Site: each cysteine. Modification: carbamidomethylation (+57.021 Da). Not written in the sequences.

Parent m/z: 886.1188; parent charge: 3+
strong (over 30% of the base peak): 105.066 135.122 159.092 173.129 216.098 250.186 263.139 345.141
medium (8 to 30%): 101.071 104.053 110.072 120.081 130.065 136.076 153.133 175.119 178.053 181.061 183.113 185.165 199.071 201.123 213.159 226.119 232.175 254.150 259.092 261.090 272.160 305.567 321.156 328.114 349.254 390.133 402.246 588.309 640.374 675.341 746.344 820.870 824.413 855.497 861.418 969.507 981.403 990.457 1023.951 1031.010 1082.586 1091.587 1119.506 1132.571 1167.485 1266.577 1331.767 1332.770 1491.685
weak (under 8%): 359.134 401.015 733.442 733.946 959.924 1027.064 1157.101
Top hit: SQEMEEVDGWK[+6.0201]PGPVLLDSGFVPK[+6.0201]
Confidence: 90%
Bond coverage: 8 of 23
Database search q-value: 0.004
From protein: Vitrin (Vit, Q8VHI5)
Organism: Mus musculus
Peak labels: 101.071 Q immonium, 104.053 M immonium, 120.081 F immonium, 135.122 y1-H2O, 153.133 y1, 159.092 W immonium, 199.071 b2-NH3, 216.098 b2, 232.175 y2-H2O, 250.186 y2, 254.150 internal GPV, 328.114 b3-NH3, 345.141 b3, 349.254 y3, 359.134 internal DGW, 390.133 internal EME, 640.374 y6, 733.442 y14^2+, 733.946 y14^2+ isotope, 1331.767 y13, 1332.770 y13 isotope

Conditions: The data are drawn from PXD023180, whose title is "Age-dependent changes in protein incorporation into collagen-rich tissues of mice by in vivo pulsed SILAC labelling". Sample: Mus musculus. Experimental condition: treatment: pulsed SILAC heavy lysine diet. The peptides come from proteins digested with trypsin. Peptides were fragmented with HCD.